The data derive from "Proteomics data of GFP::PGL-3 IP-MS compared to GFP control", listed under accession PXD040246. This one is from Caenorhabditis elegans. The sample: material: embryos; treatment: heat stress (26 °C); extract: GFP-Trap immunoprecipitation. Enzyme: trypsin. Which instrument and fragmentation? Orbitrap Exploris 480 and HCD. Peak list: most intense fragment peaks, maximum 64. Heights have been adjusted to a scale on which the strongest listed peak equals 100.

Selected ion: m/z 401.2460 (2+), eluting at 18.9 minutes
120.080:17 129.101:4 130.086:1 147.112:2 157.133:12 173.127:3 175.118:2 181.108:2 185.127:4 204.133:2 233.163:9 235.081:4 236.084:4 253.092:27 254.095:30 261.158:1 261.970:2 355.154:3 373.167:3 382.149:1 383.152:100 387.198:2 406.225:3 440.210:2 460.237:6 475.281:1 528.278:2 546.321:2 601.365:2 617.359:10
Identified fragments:
- 157.133: a2+
- 617.359: y6+
- 185.127: b2+
- 129.101: y1-H2O+
- 546.321: y5+
- 147.112: y1+
- 475.281: y4+
- 130.086: y1-NH3+
First choice: ALAASLQK
Probability correct: 90%
Explained intensity: 14%
Protein: Dynein heavy chain, cytoplasmic (dhc-1, Q19020)
Position in protein: 4387-4394
Protein's organism: Caenorhabditis elegans
Precursor neutral mass: 800.477 Da
Order taken from the database: A1-L2, S5-Q7